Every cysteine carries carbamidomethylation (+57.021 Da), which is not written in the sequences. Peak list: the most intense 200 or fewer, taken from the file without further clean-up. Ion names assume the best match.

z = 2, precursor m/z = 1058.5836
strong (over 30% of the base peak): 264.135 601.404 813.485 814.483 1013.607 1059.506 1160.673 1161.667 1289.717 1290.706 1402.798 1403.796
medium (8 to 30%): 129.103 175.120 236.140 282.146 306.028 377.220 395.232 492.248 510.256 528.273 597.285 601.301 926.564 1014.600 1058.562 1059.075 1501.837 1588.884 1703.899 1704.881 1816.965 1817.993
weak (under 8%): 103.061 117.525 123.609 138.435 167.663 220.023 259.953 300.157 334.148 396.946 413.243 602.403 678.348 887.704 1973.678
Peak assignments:
y1 175.120
b2-H2O 282.146
b2 300.157
b3-H2O 395.232
b3 413.243
b4-H2O 510.256
b4 528.273
b5-H2O 597.285
y5 601.404
y5 13C 602.403
y7 813.485
y7 13C 814.483
y8 926.564
y9 1013.607
y10 1160.673
y10 13C 1161.667
y11 1289.717
y12 1402.798
y12 13C 1403.796
y13 1501.837
y14 1588.884
y15 1703.899
Proposed sequence: (+42.01)-EKLDSVIEFSIPDSLLIR
Est. probability: 0.65
Other possibilities: EK(+42.01)LDSVIEFSIPDSLLIR, probability 0.20
Precursor neutral mass: 2115.153 Da

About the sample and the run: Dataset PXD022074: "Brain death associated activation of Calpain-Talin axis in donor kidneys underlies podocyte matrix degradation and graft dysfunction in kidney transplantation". Biological source: Homo sapiens. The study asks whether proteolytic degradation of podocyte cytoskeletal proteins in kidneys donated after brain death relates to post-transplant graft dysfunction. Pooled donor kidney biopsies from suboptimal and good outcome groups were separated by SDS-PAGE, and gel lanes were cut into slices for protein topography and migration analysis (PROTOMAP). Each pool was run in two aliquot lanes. The sample: run type: fraction series; material: kidney cortex biopsy, pooled; fraction: gel slice 18. Digestion was done with trypsin. The peptides were measured on Q Exactive HF.